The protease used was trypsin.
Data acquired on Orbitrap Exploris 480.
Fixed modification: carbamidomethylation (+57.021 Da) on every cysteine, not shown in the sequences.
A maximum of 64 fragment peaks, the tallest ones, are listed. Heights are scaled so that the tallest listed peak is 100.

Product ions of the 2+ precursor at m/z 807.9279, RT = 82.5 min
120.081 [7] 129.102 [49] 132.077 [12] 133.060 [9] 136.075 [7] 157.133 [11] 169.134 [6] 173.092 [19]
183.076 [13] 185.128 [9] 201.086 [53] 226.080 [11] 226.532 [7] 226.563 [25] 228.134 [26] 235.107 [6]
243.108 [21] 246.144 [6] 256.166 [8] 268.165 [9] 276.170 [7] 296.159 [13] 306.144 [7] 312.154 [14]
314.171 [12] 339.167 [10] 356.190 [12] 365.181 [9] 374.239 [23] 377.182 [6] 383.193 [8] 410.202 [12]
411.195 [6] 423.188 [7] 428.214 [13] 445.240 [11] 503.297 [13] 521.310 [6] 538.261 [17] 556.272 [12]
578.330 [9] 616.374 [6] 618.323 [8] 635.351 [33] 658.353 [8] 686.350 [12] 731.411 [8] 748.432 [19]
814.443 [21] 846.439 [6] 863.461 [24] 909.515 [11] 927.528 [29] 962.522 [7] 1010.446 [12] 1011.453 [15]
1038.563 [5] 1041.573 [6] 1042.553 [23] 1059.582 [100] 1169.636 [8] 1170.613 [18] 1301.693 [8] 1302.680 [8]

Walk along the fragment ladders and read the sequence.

The precursor at m/z 807.9279 with charge 2+ has a neutral mass of 1613.841 Da.

The y-ion series, read from the C-terminus, with a start of 19.018 (water plus a proton):
y1 133.060: +114.042 = N
y2 246.144: +113.084 = L/I
y3 374.239: +128.095 = K
y4 521.310: +147.071 = F
y5 578.330: +57.020 = G
y6 635.351: +57.021 = G
y7 748.432: +113.081 = L/I
y8 863.461: +115.029 = D
y9 962.522: +99.061 = V
y10 1059.582: +97.060 = P
y12 1301.693: +242.111 = perhaps E + L/I, or N + Q (order unknown)
Delta mass, final y ion to intact peptide (MH+): 313.16 = a gap, left open

The b-ion series, read from the N-terminus, with a start of 1.007 (one proton):
b2 201.086: +200.079 = perhaps A + E (order unknown)
b3 314.171: +113.085 = L/I
b4 428.214: +114.043 = N
b5 556.272: +128.058 = Q

Reading, N- to C-terminus: [200.079 Da]LNQPVDLGGFKLN (unresolved stretches are given as masses). Leu and Ile weigh the same, so both are written L.

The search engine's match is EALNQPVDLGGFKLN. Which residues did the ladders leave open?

- EA: calculated 200.080, observed 200.079
Calculated mass 1613.841 Da; observed 1613.841 Da.

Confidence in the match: secure, 99%
Labelled peaks: {"immonium F": 120.081, "y1": 133.060, "internal-AL-CO": 157.133, "a2": 173.092, "b2-H2O": 183.076, "internal-AL": 185.128, "b2": 201.086, "y2-H2O": 228.134, "internal-NQ": 243.108, "y2": 246.144, "internal-FK": 276.170, "b3-H2O": 296.159, "internal-PVD": 312.154, "b3": 314.171, "internal-LNQ": 356.190, "y3": 374.239, "b4-H2O": 410.202, "b4": 428.214, "y4-H2O": 503.297, "y4": 521.310, "b5-H2O": 538.261, "b5": 556.272, "y5": 578.330, "y6-NH3": 618.323, "y6": 635.351, "y7-NH3": 731.411, "y7": 748.432, "y8-NH3": 846.439, "y8": 863.461, "y9": 962.522, "y10-H2O": 1041.573, "y10-NH3": 1042.553, "y10": 1059.582, "y11-H2O": 1169.636, "y11-NH3": 1170.613, "y12": 1301.693}